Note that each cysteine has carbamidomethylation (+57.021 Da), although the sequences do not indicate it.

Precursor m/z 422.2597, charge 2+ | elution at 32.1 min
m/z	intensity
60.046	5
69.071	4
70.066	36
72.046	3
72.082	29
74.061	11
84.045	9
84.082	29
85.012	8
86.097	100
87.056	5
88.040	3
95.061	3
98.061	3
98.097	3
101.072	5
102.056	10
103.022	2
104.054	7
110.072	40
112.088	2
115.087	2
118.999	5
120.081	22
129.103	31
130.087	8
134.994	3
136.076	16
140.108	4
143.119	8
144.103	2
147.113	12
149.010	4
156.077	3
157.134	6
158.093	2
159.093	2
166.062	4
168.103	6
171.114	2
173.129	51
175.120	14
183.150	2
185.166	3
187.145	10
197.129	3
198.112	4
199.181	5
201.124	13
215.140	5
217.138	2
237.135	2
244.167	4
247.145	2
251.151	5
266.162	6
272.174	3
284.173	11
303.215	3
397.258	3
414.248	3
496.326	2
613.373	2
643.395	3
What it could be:
1. SLFVIHK, near certain
PTMs: none
Chemical formula: C41H66N10O9
Monoisotopic mass: 842.5014 Da
Explained intensity: 60%
Backbone bonds with an ion: 5 of 6
Source protein: Protein translocase subunit SecE (secE, Q1Q134)
Protein positions: 2-8
Organism: Kuenenia stuttgartiensis
Neutral mass: 842.505 Da
Order taken from the database: S1-L2
Peaks accounted for:
86.097  imm. L/I
173.129  a2
110.072  imm. H
129.103  y1-18
72.082  imm. V
84.082  imm. K-17
120.081  imm. F
201.124  b2
147.113  y1
284.173  y2
130.087  y1-17
266.162  y2-18
60.046  a1
251.151  IH internal
397.258  y3
643.395  y5
496.326  y4
247.145  FV internal

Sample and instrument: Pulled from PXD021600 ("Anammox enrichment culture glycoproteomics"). Organisms in this study: Candidatus Kuenenia stuttgartensis and Candidatus Brocadia sapporoensis. The study characterises the surface-layer protein glycosylation of anammox bacteria, mainly Ca. Kuenenia stuttgartiensis, using a new untargeted glycoproteomics approach that bins glycan masses from high-resolution shotgun proteomics data. Enrichment culture biomass and a gel-isolated putative surface-layer protein of Ca. Brocadia sapporoensis were analysed. Bead-beating lysis, TCA precipitation, reduction/alkylation, trypsin digestion, HLB desalting, optional ZIC glycopeptide enrichment or in-gel digestion; nanoLC C18 on Q Exactive Plus, DDA top10 (MS2 17K or 140K resolution). Proteolysis was carried out with trypsin. Note that fragmentation was by HCD.